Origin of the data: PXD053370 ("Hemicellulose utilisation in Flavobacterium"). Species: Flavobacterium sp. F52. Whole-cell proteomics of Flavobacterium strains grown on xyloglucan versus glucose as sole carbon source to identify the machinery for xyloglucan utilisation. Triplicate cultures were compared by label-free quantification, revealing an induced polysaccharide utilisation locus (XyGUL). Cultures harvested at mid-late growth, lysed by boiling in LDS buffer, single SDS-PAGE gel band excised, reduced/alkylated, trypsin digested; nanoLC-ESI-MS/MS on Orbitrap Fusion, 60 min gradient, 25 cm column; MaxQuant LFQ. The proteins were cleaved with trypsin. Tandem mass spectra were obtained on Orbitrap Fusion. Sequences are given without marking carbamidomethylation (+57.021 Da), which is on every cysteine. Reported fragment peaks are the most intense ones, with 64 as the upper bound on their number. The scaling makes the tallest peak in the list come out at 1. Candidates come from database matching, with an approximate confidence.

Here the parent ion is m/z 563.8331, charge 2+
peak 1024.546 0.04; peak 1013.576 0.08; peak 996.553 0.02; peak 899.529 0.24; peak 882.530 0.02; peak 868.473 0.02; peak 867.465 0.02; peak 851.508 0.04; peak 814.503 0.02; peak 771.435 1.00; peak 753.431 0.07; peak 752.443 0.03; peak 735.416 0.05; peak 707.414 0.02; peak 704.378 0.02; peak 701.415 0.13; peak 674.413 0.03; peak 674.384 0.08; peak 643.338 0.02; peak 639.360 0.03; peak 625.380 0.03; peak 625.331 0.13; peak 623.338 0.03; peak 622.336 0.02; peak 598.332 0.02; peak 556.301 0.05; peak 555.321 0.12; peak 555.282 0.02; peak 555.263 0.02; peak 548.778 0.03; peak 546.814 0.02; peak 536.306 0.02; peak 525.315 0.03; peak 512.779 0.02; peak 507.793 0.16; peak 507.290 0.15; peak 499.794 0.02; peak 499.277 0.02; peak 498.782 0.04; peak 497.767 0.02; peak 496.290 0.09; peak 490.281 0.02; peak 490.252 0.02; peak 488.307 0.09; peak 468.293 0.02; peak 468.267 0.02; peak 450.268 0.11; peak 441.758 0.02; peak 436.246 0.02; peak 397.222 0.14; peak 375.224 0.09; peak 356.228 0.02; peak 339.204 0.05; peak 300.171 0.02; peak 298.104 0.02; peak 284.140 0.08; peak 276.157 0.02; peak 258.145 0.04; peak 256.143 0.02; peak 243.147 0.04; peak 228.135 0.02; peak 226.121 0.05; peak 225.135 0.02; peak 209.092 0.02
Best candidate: INKPWLVEK 99%
Modified residues: none
Formula: C54H87N13O13
Calculated monoisotopic mass: 1125.6546 Da
Matched intensity: 78%
Measured neutral mass: 1125.652 Da
Order not fixed by the main ion series: E8-K9
Peak annotations: 771.435 -> y6+, 899.529 -> y7+, 507.793 -> y8++ isotope, 507.290 -> y8++, 397.222 -> internal-PWL, 625.331 -> internal-PWLVE, 555.321 -> prec-NH3++, 450.268 -> y7++, 488.307 -> y4+, 375.224 -> y3+, 496.290 -> internal-PWLV, 1013.576 -> y8+, 674.384 -> y5+, 284.140 -> internal-PW, 753.431 -> y6-H2O+, 735.416 -> b6-NH3+, 339.204 -> b3-NH3+, 258.145 -> y2-H2O+, 498.782 -> y8-NH3++, 851.508 -> b7+, 243.147 -> internal-NK, 525.315 -> internal-KPWL, 752.443 -> b6+, 639.360 -> b5+, 441.758 -> y7-NH3++, 300.171 -> internal-WL, 276.157 -> y2+, 228.135 -> b2+, 622.336 -> b5-NH3+, 256.143 -> internal-PW-CO, 356.228 -> b3+, 996.553 -> y8-NH3+